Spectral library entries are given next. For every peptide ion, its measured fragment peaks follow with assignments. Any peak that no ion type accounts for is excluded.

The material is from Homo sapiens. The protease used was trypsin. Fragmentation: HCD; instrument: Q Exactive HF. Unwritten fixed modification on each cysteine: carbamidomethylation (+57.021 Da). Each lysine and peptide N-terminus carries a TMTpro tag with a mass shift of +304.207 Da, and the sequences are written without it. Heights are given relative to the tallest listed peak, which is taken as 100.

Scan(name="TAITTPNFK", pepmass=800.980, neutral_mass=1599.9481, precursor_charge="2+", peak_mz=[212.103, 305.214, 359.172, 378.268, 406.262, 449.304, 451.320, 459.289, 477.299, 562.389, 590.384, 598.389, 673.421, 691.431, 712.433, 764.488, 774.469, 791.475, 792.478, 809.485, 910.533, 994.553, 1003.576, 1011.581, 1124.665, 1150.645, 1195.702], abundance=[4, 20, 2, 5, 34, 6, 37, 5, 47, 13, 39, 19, 8, 32, 6, 5, 20, 3, 34, 100, 15, 2, 6, 17, 5, 4, 6], ion=["internal-PN", "tag ion", "internal-PNF", "a1", "b1", "a2", "y1", "b2-H2O", "b2", "a3", "b3", "y2", "b4-H2O", "b4", "y3", "a5", "b5-H2O", "y4-H2O", "b5", "y4", "y5", "y6-NH3", "b7", "y6", "y7", "b8", "y8"])
Confidence in the match: firm, 99%

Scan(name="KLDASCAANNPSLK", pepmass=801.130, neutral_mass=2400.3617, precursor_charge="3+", peak_mz=[257.125, 305.214, 374.748, 451.320, 483.318, 518.836, 562.356, 564.405, 642.369, 651.437, 677.887, 713.405, 730.479, 737.518, 748.490, 770.427, 795.455, 818.936, 827.449, 862.533, 965.632, 976.577, 1047.617, 1539.850], abundance=[6, 15, 12, 67, 35, 6, 9, 27, 24, 25, 34, 34, 6, 9, 100, 33, 14, 10, 28, 15, 11, 9, 7, 6], ion=["internal-AAN", "tag ion", "y4++", "y1", "b3++", "b4++", "b5++", "y2", "b6++", "y3", "b7++", "b8++", "y4-H2O", "b1", "y4", "b9++", "prec-NH3+++", "b10-NH3++", "b10++", "y5", "b3", "y6", "y7", "b9"])
Confidence in the match: firm, 99%